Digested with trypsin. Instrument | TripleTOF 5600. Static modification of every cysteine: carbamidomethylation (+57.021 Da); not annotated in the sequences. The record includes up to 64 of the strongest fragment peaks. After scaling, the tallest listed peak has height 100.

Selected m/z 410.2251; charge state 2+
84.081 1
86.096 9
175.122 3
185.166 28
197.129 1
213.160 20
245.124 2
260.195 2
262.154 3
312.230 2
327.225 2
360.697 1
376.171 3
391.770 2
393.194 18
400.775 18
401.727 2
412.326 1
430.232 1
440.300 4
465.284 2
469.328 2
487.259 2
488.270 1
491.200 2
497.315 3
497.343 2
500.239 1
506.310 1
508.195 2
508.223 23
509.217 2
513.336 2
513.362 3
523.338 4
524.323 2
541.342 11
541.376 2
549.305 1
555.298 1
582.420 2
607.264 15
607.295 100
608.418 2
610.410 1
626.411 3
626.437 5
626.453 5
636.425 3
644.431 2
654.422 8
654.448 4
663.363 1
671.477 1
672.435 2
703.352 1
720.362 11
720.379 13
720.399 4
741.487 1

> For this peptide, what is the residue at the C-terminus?
R = arginine.

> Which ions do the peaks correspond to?
  607.295 y5
  185.166 a2
  508.223 y4
  213.160 b2
  393.194 y3
  720.379 y6
  86.096 imm(L/I)
  175.122 y1
  262.154 y2
  376.171 y3-NH3
  245.124 y2-NH3
  491.200 y4-NH3
  312.230 b3
  703.352 y6-NH3
  360.697 y6++

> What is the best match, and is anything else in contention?
VLVDMSR 0.99